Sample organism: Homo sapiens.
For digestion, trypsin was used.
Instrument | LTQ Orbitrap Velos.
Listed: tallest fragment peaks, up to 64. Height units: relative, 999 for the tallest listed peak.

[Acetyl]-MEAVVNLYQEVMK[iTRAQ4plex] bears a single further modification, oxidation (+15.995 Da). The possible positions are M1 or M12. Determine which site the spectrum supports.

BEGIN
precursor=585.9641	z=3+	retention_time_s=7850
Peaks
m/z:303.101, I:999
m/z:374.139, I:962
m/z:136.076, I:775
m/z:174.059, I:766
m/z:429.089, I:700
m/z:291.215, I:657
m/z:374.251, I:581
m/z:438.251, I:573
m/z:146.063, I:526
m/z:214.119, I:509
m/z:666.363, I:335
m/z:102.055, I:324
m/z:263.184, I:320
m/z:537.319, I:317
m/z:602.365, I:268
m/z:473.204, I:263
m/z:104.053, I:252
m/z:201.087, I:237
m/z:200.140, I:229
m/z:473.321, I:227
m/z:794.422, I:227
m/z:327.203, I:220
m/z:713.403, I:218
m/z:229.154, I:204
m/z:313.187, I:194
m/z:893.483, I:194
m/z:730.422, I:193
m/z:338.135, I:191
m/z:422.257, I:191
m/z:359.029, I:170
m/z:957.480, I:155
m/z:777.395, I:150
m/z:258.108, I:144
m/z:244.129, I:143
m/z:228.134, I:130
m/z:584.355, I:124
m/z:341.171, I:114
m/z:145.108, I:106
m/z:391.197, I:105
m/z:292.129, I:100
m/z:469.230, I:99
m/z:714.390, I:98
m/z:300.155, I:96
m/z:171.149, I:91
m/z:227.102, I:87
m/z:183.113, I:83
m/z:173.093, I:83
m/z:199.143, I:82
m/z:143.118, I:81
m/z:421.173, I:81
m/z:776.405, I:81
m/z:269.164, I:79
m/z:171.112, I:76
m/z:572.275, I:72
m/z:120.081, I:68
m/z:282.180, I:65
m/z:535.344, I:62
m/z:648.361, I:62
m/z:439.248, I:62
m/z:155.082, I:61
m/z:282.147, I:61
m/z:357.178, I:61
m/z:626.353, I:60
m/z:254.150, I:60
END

The ions b1 at 174.059, b2 at 303.101 and b3 at 374.139 fit M12 and not M1. The site turns out to be M12: [Acetyl]-MEAVVNLYQEVM[Oxidation]K[iTRAQ4plex].

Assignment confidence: near certain
Fragment matches: y1 at 291.215 | y2 at 438.251 | y3 at 537.319 | y3++ at 269.164 | y4 at 666.363 | y5 at 794.422 | y6 at 957.480 | b1 at 174.059 | b2 at 303.101 | b3 at 374.139 | b4 at 473.204 | b5 at 572.275 | y2-CH4SO at 374.251 | y3-CH4SO at 473.321 | y4-CH4SO at 602.365 | y5-CH4SO at 730.422 | y5-H2O at 776.405 | y5-NH3 at 777.395 | y6-CH4SO at 893.483 | a1 at 146.063 | internal AV-CO at 143.118 | internal AV at 171.112 | internal VV-CO at 171.149 | internal EA-CO at 173.093 | internal VV at 199.143 | internal NL-CO at 200.140 | internal EA at 201.087 | internal VN at 214.119 | internal NL at 228.134 | internal QE at 258.108 | internal EAV-H2O at 282.147 | internal YQ at 292.129 | internal EAV at 300.155 | internal VVN at 313.187 | internal VNL at 327.203 | internal QEV at 357.178 | internal NLY at 391.197 | internal YQE at 421.173 | immonium E at 102.055 | immonium M at 104.053 | immonium Y at 136.076 | whole tag at 145.108